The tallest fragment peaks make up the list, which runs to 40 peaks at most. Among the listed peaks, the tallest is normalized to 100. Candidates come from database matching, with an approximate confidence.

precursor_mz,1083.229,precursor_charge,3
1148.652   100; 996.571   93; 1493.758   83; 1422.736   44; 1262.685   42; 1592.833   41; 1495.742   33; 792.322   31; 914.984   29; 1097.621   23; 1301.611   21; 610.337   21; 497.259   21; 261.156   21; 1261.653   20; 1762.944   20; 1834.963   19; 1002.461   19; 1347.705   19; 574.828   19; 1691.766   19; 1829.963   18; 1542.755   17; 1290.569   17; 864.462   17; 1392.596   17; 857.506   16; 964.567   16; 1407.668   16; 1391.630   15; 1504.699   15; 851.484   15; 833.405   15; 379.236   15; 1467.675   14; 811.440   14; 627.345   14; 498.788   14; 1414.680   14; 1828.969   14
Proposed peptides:
  KLVNSVAGC(cam)ADDALAGLVAC(cam)NPSLQLLQGHR - fairly high
Chemical formula: C137H231N43O44S2
Theoretical neutral mass: 3246.6602 Da
Matched intensity: 46%
Backbone bonds with an ion: 13 of 30
From protein: Triokinase and FMN cyclase (TKFC, A0AC11BKL8)
Position in protein: 5-35
Organism: Ovis aries
Observed mass: 3246.665 Da
Order taken from the database: K1-A13, P22-S23, Q25-L26, Q28-R31
Fragment annotation:
1148.652   100 "y10"; 996.571   93 "unassigned"; 1493.758   83 "y13"; 1422.736   44 "y12"; 1262.685   42 "y11"; 1592.833   41 "y14"; 1495.742   33 "unassigned"; 792.322   31 "unassigned"; 914.984   29 "unassigned"; 1097.621   23 "unassigned"; 1301.611   21 "b13"; 610.337   21 "y5"; 497.259   21 "y4"; 261.156   21 "unassigned"; 1261.653   20 "unassigned"; 1762.944   20 "y16"; 1834.963   19 "unassigned"; 1002.461   19 "unassigned"; 1347.705   19 "unassigned"; 574.828   19 "y10 2+"; 1691.766   19 "unassigned"; 1829.963   18 "unassigned"; 1542.755   17 "b16"; 1290.569   17 "unassigned"; 864.462   17 "unassigned"; 1392.596   17 "unassigned"; 857.506   16 "unassigned"; 964.567   16 "y8"; 1407.668   16 "unassigned"; 1391.630   15 "unassigned"; 1504.699   15 "unassigned"; 851.484   15 "y7"; 833.405   15 "unassigned"; 379.236   15 "unassigned"; 1467.675   14 "unassigned"; 811.440   14 "unassigned"; 627.345   14 "unassigned"; 498.788   14 "unassigned"; 1414.680   14 "b14"; 1828.969   14 "unassigned"

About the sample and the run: Sample organism: Ovis aries. Sample details: strain: hair sheep. enzyme=trypsin. The instrument used was Q Exactive Plus.